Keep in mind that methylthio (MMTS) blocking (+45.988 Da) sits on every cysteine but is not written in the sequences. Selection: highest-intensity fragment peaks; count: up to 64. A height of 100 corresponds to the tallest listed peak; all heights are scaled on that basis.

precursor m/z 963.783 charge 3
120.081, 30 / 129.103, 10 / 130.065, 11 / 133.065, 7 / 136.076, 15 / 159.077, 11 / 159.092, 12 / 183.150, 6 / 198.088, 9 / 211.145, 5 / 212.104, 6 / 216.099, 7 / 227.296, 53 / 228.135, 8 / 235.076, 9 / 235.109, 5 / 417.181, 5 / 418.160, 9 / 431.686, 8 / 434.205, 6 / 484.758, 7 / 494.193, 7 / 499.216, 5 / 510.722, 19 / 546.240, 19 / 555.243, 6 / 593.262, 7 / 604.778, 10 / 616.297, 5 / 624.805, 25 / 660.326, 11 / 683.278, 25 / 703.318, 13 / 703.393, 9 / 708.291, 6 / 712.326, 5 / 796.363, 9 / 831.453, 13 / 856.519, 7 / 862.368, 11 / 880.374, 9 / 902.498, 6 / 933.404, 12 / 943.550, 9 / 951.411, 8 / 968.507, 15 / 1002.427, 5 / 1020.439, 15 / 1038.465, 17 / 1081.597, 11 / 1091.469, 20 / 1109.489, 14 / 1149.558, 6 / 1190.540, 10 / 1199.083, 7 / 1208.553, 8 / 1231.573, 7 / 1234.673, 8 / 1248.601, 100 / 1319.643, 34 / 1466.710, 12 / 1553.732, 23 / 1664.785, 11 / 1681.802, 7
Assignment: TGTSM(ox)VDTAASAVQSFAPINQIHQHLC
Certainty: 0.99
Modified residues: oxidation on M5; Molecular formula: C121H193N35O41S3; Matched intensity: 64%; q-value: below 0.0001; Protein's organism: Arabidopsis thaliana; Cleavage: one end was not made by the enzyme; Residues whose order the peaks leave open: T1-G2, T3-M5, T8-A9, S11-A12, P18-I19, N20-Q21, H23-Q24, H25-C27
Matched peaks:
120.081 imm(F)
159.077 b2
183.150 int PI-CO
198.088 int QS-H2O
211.145 int PI
216.099 int QS
228.135 int VQ
235.076 int SM(ox)
235.109 int SF
418.160 y3
434.205 int QSFA
494.193 b5
593.262 b6
616.297 y10-NH3^2
624.805 y10^2
660.326 y11^2
683.278 y5
703.393 int PINQIH
708.291 b7
796.363 y6
862.368 b9-H2O
880.374 b9
933.404 b10-H2O
951.411 b10
1020.439 b11-H2O
1038.465 y8
1091.469 b12-H2O
1109.489 b12
1190.540 b13-H2O
1208.553 b13
1231.573 y10-NH3
1248.601 y10
1319.643 y11
1466.710 y12
1553.732 y13
1664.785 y14-NH3
1681.802 y14

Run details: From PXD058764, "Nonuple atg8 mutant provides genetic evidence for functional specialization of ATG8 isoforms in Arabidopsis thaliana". Biological source: Arabidopsis thaliana. Digested with trypsin. Instrument: Orbitrap Exploris 480, HCD.